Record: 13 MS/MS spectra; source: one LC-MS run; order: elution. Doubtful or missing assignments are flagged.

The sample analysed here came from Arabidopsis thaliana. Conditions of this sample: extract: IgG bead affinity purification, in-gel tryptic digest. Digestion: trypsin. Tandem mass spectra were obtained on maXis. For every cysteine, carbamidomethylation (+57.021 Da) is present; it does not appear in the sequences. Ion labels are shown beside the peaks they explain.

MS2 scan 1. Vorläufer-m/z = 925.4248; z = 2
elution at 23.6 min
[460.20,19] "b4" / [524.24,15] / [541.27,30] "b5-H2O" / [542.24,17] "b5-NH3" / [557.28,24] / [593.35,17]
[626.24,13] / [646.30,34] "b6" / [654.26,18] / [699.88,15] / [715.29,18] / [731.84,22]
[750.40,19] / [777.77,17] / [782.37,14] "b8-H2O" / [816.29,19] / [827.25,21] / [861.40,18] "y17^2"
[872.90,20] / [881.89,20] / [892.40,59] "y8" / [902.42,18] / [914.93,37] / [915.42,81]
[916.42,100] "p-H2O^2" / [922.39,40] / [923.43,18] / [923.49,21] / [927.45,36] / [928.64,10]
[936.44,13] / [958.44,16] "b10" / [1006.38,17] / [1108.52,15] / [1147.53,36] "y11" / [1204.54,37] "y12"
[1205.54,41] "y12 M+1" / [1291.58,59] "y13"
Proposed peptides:
1. QTTEVSGPSAPTSSETDR | 90%
Monoisotopic mass: 1848.8337 Da | Backbone bonds with an ion: 6 of 17 | Measured neutral mass: 1848.835 Da | Residues the ladder does not order: T2-E4, P8-A10, P11-R18

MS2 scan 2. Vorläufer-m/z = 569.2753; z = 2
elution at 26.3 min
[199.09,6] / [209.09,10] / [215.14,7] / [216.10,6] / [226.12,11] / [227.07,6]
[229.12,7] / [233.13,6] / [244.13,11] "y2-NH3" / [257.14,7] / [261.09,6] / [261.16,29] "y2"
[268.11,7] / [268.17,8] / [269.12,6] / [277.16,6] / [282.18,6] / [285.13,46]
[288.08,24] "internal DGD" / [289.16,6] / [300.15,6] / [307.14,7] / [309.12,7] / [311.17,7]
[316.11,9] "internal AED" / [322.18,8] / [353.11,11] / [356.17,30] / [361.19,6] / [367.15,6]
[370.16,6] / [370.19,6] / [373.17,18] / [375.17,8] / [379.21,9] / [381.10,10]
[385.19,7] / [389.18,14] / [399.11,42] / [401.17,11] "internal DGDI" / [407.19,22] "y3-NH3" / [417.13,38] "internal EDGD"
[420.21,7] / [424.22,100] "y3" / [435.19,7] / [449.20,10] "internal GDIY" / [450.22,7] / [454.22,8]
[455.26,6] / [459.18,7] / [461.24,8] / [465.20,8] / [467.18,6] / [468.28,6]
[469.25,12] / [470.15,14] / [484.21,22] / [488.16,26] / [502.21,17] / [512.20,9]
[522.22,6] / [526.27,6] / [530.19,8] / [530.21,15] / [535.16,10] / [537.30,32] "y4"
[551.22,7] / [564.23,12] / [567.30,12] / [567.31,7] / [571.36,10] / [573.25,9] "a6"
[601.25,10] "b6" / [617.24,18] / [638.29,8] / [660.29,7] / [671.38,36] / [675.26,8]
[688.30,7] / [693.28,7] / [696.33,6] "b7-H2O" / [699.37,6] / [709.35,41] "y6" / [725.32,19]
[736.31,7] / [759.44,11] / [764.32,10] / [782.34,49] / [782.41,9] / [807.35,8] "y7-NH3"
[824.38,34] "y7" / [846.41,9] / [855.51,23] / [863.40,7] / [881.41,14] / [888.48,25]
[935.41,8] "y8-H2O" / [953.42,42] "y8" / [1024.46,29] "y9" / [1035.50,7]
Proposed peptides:
1. LAEDGDIYNK | 99%
Monoisotopic mass: 1136.5350 Da | Backbone bonds with an ion: 7 of 9 | Measured neutral mass: 1136.536 Da | Residues the ladder does not order: G5-D6, N9-K10

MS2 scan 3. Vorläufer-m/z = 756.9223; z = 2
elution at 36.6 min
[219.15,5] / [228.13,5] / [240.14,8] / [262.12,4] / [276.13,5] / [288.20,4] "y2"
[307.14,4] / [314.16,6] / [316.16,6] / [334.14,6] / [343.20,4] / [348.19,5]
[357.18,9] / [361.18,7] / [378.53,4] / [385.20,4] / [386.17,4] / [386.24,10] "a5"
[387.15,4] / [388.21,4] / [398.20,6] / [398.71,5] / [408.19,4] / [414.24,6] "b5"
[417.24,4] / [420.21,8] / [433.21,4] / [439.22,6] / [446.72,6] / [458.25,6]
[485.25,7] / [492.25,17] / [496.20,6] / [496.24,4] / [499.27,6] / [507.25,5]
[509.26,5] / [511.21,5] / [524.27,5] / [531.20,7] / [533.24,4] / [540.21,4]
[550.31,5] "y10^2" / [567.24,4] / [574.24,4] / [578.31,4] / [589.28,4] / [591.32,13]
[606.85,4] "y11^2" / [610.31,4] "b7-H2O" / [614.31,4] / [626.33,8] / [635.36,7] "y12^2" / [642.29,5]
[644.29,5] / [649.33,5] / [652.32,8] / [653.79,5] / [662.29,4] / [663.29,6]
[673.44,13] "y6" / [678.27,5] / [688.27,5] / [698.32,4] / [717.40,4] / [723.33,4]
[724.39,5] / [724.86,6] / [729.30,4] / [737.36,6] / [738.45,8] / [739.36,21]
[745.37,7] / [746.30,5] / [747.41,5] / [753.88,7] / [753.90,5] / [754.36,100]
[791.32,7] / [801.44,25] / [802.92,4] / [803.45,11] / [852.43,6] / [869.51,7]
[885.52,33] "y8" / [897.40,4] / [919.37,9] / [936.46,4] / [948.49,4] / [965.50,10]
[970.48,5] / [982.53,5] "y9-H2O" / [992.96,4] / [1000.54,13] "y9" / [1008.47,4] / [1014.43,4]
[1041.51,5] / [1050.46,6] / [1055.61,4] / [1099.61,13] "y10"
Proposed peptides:
1. AATGIVDPDKGISLR | 90%
Monoisotopic mass: 1511.8308 Da | Backbone bonds with an ion: 7 of 14 | Measured neutral mass: 1511.830 Da | Residues the ladder does not order: A1-T3, P8-D9, K10-S13, L14-R15

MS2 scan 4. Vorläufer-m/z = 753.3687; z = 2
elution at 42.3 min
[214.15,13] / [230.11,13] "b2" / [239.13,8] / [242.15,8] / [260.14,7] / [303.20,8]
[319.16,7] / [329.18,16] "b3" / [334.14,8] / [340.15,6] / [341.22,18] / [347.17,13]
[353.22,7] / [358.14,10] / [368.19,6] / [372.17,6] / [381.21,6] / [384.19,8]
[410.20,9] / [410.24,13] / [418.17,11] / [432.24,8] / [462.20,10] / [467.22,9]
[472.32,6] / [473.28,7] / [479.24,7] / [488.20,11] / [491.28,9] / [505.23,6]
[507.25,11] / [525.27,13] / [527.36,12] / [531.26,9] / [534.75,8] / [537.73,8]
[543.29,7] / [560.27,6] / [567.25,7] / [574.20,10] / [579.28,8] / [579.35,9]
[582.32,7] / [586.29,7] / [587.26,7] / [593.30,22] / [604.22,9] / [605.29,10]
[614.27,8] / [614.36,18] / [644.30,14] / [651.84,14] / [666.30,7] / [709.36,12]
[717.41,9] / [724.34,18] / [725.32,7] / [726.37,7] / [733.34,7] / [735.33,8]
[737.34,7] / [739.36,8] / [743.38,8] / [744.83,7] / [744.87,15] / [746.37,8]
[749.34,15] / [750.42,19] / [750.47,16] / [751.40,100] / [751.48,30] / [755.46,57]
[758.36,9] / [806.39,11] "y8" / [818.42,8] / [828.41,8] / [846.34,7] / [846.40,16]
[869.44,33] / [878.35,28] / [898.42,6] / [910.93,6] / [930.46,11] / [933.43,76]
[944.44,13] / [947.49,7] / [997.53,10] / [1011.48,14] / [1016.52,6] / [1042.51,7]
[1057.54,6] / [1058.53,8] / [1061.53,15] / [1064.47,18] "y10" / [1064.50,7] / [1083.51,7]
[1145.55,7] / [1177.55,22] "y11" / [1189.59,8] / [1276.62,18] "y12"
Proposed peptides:
1. TQVLEELDSAADSK | 90%
Monoisotopic mass: 1504.7257 Da | Backbone bonds with an ion: 4 of 13 | Measured neutral mass: 1504.723 Da | Residues the ladder does not order: T1-Q2, L7-K14

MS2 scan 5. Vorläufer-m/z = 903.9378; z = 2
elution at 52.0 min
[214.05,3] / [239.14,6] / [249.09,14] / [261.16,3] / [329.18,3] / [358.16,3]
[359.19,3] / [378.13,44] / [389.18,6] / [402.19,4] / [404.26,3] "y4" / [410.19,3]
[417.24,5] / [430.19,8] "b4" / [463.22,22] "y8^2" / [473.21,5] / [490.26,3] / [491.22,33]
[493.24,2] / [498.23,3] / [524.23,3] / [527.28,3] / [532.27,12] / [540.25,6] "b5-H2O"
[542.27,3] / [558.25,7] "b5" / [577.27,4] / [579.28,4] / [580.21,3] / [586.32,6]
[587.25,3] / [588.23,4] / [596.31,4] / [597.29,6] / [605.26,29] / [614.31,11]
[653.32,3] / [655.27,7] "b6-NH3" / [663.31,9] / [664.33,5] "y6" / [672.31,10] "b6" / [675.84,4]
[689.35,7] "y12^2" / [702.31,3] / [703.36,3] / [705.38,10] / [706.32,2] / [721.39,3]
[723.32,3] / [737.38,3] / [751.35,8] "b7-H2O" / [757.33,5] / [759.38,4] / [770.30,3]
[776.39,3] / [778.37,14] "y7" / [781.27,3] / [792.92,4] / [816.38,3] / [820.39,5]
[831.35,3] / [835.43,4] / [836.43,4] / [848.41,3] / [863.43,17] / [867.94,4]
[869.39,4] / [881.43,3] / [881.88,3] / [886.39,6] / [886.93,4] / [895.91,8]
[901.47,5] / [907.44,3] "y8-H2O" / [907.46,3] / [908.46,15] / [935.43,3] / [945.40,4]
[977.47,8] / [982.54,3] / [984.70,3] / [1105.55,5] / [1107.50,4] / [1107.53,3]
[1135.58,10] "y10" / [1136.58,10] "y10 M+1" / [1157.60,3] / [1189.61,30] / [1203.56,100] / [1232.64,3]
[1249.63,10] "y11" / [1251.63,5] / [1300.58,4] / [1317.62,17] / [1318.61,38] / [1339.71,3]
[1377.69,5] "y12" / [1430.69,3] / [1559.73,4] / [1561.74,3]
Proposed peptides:
1. SENVQNPLFNMEGSLK | 90%
Monoisotopic mass: 1805.8618 Da | Backbone bonds with an ion: 7 of 15 | Measured neutral mass: 1805.861 Da | Residues the ladder does not order: S1-V4, P7-L8, M11-E12, G13-K16
Looks chimeric with: TM(+15.99)EINPENSIMDELR, charge 2, m/z 904.41; its peaks: b2 249.09, b3 378.13, y3 417.24, b4 491.22, y4 532.27, b5 605.26, b6 702.31, y6 776.39, b7 831.35, y7 863.43, b8 945.40, y8 977.47, y10 1203.56, y11 1317.62, y12 1430.69, y13 1559.73

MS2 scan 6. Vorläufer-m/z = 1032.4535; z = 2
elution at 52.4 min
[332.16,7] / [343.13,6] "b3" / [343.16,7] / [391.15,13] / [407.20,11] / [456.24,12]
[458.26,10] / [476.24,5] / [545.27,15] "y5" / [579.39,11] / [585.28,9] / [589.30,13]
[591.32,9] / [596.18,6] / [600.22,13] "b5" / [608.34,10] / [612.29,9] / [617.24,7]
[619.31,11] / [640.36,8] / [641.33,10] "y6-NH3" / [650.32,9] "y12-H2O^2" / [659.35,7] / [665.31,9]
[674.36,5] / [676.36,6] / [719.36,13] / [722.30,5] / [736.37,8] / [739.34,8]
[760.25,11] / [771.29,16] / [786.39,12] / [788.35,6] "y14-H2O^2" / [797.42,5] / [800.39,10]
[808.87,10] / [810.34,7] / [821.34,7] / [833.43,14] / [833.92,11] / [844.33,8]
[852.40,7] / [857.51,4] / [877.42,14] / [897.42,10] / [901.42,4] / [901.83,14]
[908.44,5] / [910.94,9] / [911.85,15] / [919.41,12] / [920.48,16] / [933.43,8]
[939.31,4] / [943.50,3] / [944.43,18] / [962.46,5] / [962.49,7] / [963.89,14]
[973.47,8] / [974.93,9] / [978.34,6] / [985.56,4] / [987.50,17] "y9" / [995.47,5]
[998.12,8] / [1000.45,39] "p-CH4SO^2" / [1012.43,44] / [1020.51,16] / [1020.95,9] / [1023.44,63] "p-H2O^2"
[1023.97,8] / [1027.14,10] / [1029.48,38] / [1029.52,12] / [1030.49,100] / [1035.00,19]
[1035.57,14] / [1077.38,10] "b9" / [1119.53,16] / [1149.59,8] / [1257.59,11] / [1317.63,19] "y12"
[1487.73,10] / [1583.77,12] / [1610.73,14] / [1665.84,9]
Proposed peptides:
1. (+42.01)-ANDQEM(+15.99)SGWTDLLHSSSK | 90%
Monoisotopic mass: 2062.8902 Da | Backbone bonds with an ion: 5 of 17 | Measured neutral mass: 2062.892 Da | Residues the ladder does not order: A1-D3, Q4-E5, S7-W9, T10-L13, H14-K18

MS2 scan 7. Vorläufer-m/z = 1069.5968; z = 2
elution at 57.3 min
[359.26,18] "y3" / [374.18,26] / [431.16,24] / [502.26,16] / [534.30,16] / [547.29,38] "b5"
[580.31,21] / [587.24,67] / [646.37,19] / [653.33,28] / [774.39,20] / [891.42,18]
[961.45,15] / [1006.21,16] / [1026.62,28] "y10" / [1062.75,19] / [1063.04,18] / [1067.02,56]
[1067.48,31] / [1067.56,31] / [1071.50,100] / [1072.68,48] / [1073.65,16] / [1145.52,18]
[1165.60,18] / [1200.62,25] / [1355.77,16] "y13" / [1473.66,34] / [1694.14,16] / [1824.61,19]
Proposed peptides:
1. AAYQLVHSEISPGLLEAVIK | 60%
Measured neutral mass: 2137.179 Da

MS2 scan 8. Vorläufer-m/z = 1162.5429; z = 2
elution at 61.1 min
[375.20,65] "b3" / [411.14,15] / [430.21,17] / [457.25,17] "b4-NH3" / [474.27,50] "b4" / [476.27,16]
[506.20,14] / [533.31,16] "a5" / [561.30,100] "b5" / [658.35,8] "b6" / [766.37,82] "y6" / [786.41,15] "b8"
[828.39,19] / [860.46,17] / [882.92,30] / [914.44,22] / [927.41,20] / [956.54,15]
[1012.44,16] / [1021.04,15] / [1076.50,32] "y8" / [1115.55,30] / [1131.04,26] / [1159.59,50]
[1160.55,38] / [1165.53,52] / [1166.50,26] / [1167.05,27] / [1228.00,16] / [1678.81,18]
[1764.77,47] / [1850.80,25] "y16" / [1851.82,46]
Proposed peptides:
1. FNIVSPGADM(+15.99)SIYFPYTEEK | 90%
Monoisotopic mass: 2323.0719 Da | Backbone bonds with an ion: 7 of 19 | Measured neutral mass: 2323.071 Da | Residues the ladder does not order: F1-I3, G7-A8, D9-I12, Y13-F14, P15-K20

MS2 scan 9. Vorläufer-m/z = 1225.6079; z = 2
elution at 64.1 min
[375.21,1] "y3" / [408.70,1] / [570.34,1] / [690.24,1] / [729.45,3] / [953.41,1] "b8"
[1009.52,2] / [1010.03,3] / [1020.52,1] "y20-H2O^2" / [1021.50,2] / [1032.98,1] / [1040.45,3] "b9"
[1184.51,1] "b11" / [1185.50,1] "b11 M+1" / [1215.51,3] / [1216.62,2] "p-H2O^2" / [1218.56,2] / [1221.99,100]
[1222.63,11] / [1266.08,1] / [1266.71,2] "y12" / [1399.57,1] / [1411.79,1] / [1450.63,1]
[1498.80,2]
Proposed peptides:
1. FMNDNFAISGSPEAPLVIATPMK | 60%
Measured neutral mass: 2449.201 Da

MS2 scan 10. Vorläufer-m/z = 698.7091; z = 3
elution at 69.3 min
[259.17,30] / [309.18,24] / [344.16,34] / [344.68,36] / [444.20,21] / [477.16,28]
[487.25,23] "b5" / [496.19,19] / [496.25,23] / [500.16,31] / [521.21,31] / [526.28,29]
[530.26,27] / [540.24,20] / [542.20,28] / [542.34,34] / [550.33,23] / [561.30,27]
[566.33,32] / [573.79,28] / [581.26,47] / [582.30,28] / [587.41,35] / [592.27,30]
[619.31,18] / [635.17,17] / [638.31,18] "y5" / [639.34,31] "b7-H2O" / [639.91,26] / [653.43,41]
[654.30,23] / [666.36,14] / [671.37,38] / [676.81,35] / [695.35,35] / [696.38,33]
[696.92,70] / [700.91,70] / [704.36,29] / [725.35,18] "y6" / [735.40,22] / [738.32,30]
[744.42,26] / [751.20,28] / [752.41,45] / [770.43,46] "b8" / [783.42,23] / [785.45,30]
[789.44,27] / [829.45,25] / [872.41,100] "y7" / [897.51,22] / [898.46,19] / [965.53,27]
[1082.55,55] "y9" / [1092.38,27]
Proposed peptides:
1. TLGTNAVLLEPIFSFSEQK | 90%
Monoisotopic mass: 2093.1045 Da | Backbone bonds with an ion: 6 of 18 | Measured neutral mass: 2093.105 Da | Residues the ladder does not order: T1-N5, A6-L8, L9-E10, P11-I12, F15-K19

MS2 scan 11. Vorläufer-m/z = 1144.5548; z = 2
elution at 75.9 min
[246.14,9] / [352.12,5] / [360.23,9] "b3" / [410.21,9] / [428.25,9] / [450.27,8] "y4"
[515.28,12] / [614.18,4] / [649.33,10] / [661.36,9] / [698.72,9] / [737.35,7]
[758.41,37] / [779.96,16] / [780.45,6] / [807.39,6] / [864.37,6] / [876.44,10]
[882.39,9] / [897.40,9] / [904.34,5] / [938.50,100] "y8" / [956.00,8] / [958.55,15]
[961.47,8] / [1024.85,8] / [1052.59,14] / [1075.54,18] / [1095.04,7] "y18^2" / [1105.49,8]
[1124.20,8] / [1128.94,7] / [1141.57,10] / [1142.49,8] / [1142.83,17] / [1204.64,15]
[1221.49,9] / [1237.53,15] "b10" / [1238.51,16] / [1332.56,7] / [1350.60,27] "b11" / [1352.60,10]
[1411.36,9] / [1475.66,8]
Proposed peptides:
1. VFIMDNCEDIIPDYLGFVK | 90%
Monoisotopic mass: 2287.0905 Da | Backbone bonds with an ion: 5 of 18 | Measured neutral mass: 2287.095 Da | Residues the ladder does not order: F2-I3, M4-I10, P12-L15, G16-K19

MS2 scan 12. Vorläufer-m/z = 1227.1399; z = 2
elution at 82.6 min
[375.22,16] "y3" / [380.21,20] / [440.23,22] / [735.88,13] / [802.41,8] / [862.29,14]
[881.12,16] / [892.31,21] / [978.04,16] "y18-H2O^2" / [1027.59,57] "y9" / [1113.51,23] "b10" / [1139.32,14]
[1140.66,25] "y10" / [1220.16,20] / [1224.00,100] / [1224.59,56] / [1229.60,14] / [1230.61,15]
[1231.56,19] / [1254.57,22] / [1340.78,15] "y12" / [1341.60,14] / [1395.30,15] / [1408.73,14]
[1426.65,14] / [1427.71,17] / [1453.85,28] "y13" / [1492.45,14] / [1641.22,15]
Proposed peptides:
1. EYTSSLDGFLSLLPLQQSVDLK | 60%
Measured neutral mass: 2452.265 Da

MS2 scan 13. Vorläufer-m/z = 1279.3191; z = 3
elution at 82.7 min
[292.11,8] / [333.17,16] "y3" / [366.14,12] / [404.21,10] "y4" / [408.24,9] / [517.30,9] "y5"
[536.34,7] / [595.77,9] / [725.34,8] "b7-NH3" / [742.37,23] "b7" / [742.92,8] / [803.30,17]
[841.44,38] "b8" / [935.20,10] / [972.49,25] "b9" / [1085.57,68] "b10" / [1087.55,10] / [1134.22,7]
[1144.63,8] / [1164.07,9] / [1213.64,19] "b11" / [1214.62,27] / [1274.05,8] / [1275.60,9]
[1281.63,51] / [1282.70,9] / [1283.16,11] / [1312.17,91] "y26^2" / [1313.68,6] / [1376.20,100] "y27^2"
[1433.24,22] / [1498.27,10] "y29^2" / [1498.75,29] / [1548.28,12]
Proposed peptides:
1. ENISNAIVMIQPSLTSYSFNSGPQAALLDVASIAADK | 60%
Measured neutral mass: 3834.935 Da